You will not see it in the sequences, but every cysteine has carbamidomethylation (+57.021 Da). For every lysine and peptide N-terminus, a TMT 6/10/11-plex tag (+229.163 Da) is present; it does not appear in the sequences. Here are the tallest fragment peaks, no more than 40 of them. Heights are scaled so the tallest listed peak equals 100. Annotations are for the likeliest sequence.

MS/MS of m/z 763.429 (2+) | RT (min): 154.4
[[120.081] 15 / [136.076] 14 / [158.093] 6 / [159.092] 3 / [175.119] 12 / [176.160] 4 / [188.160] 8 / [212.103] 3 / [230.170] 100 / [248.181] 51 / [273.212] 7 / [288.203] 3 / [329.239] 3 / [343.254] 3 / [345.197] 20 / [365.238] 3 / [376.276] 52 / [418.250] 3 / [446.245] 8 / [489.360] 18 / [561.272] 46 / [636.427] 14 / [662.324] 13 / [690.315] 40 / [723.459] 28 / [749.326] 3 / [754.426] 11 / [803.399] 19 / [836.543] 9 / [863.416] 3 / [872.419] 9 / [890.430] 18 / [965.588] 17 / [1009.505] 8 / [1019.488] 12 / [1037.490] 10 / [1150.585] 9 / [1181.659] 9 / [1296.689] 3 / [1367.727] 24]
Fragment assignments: imm(F) 120.081, cleaved tag 230.170, b1 345.197, y1 376.276, a2 418.250, b2 446.245, y2 489.360, b3 561.272, y3 636.427, a4 662.324, b4 690.315, y4 723.459, precursor-H2O(2+) 754.426, b5 803.399, y5 836.543, b6-H2O 872.419, b6 890.430, y6 965.588, a7 1009.505, b7-H2O 1019.488, b7 1037.490, b8 1150.585, y8 1181.659
First choice: DTDEISFLK 99%
PTMs: only the fixed ones
Calculated monoisotopic mass: 1524.8441 Da
Intensity explained: 76%
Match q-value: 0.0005
Neutral mass: 1524.843 Da
Specificity: one end was not made by the enzyme

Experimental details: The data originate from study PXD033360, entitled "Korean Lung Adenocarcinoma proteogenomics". Source organism: Homo sapiens. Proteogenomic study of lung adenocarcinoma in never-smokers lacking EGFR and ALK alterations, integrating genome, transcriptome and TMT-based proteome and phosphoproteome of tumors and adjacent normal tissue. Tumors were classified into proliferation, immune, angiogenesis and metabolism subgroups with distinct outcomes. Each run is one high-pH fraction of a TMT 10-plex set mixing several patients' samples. Enzyme: trypsin. Fragmentation by HCD; spectra measured on Q Exactive.